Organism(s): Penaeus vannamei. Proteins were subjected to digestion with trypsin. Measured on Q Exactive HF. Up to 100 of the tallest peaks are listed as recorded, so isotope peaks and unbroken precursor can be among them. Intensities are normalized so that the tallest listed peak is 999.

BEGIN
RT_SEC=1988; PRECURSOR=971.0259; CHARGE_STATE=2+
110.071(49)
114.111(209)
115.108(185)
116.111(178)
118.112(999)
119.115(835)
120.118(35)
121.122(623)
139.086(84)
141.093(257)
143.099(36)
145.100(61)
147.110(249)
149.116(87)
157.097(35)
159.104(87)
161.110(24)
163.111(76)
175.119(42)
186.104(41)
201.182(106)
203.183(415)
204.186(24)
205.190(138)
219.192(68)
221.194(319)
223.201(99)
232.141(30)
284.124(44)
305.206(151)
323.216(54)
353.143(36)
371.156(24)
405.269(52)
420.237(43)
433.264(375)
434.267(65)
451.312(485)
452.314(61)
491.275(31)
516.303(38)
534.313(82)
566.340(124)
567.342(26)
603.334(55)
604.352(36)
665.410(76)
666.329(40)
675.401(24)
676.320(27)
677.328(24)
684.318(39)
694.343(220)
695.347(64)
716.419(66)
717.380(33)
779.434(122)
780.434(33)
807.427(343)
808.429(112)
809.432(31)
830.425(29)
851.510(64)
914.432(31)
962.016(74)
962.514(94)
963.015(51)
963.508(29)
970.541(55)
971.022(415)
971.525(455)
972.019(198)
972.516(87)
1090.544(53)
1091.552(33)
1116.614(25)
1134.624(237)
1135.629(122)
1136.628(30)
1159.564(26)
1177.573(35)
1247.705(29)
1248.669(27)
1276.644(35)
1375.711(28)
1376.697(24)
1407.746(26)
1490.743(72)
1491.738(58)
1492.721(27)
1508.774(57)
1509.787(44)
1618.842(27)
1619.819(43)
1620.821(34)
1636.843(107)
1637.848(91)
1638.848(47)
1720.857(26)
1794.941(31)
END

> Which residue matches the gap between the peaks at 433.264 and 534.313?
The spacing comes out at 101.049. That corresponds to threonine (T), residue mass 101.048.

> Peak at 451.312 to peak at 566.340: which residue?
Taking the difference yields 115.028, in agreement with aspartate (D), residue mass 115.027.

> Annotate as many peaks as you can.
{"451.312": "y1", "566.340": "y2", "665.410": "y3", "851.510": "y5", "1134.624": "y8", "1247.705": "y9", "1407.746": "y10", "1508.774": "y11", "433.264": "b1", "534.313": "b2", "694.343": "b3", "807.427": "b4", "1090.544": "b7", "1177.573": "b8", "1276.644": "b9", "1375.711": "b10", "1490.743": "b11", "1116.614": "y8-18", "516.303": "b2-18", "1159.564": "b8-18", "405.269": "a1", "779.434": "a4", "962.016": "precursor-18^2", "971.022": "precursor^2", "284.124": "internal PGE", "371.156": "internal PGES", "114.111": "reporter", "115.108": "reporter", "116.111": "reporter", "118.112": "reporter", "119.115": "reporter", "120.118": "reporter", "121.122": "reporter", "434.267": "b1 isotope", "452.314": "y1 isotope", "567.342": "y2 isotope", "695.347": "b3 isotope", "780.434": "a4 isotope", "808.429": "b4 isotope", "809.432": "b4 2nd isotope", "962.514": "precursor-18^2 isotope", "963.015": "precursor-18^2 2nd isotope", "971.525": "precursor^2 isotope", "972.019": "precursor^2 2nd isotope", "972.516": "precursor^2 3rd isotope", "1091.552": "b7 isotope", "1135.629": "y8 isotope", "1136.628": "y8 2nd isotope", "1491.738": "b11 isotope", "1509.787": "y11 isotope"}

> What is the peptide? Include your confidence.
[iTRAQ8plex]-QTC[Carbamidomethyl]LPGESVVDK[iTRAQ8plex], 99%

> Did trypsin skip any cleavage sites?
Zero.